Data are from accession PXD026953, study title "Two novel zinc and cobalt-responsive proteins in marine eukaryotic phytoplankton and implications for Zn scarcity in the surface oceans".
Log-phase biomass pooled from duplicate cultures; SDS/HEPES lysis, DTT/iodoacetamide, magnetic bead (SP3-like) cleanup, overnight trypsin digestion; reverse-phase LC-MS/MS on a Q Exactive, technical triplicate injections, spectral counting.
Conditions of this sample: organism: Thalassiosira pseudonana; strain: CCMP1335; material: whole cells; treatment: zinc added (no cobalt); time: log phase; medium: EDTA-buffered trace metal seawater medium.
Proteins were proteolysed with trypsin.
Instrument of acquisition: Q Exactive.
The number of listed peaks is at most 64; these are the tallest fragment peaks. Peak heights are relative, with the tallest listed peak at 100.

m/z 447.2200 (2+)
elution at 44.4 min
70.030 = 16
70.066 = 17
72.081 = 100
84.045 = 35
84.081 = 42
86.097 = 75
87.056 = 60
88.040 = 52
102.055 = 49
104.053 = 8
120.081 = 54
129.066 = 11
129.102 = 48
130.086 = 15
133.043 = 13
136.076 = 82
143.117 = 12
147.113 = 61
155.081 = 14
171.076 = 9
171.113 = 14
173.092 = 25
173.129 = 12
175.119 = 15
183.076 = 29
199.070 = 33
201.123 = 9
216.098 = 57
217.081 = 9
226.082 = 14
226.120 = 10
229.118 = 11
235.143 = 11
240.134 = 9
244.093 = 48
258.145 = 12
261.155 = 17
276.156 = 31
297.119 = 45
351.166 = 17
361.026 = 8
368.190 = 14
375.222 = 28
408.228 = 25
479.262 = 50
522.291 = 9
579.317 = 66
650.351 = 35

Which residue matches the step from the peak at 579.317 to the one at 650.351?
They sit 71.034 apart, and that matches alanine (A) (residue mass 71.037).

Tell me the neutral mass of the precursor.
(m/z − 1.00728) × 2 = 892.425 Da.

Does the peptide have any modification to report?
No, there is none to report.

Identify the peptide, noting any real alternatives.
NEAGFVEK
Confidence in the match: secure, 99%

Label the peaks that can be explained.
72.081: imm(V); 579.317: y(5); 147.113: y(1); 87.056: a(1); 216.098: a(2); 120.081: imm(F); 102.055: imm(E); 129.102: y(1)-H2O; 244.093: b(2); 297.119: b(3)-H2O; 84.081: imm(K-NH3); 650.351: y(6); 84.045: imm(E-H2O); 276.156: y(2); 375.222: y(3); 130.086: y(1)-NH3; 226.082: b(2)-H2O; 258.145: y(2)-H2O; 229.118: VE internal; 129.066: AG internal; 201.123: VE-CO internal; 522.291: y(4)

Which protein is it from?
Phosphoglycerate kinase (THAPS_270304, B5YN92, Thalassiosira pseudonana), residues 169 to 176.

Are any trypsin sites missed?
Count: 0.

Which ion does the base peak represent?
Assignment for m/z 72.081: imm(V), i.e. the immonium ion of valine.

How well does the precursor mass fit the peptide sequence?
The computed m/z is 447.2218; the error is therefore -4.0 ppm.